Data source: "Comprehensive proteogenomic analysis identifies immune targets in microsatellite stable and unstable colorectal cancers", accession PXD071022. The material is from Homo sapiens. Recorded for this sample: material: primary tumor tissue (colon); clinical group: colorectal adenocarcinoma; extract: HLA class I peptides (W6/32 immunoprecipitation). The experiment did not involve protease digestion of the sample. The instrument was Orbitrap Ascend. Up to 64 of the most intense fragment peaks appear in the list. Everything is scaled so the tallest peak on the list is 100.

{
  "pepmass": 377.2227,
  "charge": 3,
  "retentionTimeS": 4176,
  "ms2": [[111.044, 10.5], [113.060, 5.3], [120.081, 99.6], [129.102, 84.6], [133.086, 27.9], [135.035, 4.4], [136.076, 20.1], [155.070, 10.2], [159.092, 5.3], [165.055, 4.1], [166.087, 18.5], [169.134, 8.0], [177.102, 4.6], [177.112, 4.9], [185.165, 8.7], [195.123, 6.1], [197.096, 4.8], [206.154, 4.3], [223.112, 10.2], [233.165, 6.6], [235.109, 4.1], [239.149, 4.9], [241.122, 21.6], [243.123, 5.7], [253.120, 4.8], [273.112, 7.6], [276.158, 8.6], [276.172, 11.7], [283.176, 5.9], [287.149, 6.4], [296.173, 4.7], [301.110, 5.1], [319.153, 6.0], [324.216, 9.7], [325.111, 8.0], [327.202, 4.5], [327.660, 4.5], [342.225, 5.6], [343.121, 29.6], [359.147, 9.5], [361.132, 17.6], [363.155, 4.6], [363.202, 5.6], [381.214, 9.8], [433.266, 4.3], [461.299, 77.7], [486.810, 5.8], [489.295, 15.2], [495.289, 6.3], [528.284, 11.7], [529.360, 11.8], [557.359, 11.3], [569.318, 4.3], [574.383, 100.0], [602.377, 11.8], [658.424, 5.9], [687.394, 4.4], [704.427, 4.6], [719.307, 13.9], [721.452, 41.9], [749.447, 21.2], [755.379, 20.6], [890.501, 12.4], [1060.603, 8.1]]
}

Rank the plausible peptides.
RKGFLFKSF, very strong, 99%

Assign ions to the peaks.
166.087 is y1, 253.120 is y2, 381.214 is y3, 528.284 is y4, 342.225 is b3, 489.295 is b4, 602.377 is b5, 749.447 is b6, 235.109 is y2-H2O, 363.202 is y3-H2O, 324.216 is b3-H2O, 461.299 is a4, 574.383 is a5, 721.452 is a6, 120.081 is imm(F)

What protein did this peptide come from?
Transcription elongation factor SPT5 (SUPT5H, O00267), residues 368 to 376.

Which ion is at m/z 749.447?
It is b6 at m/z 749.447: the first 6 residues (RKGFLF), charge 1+.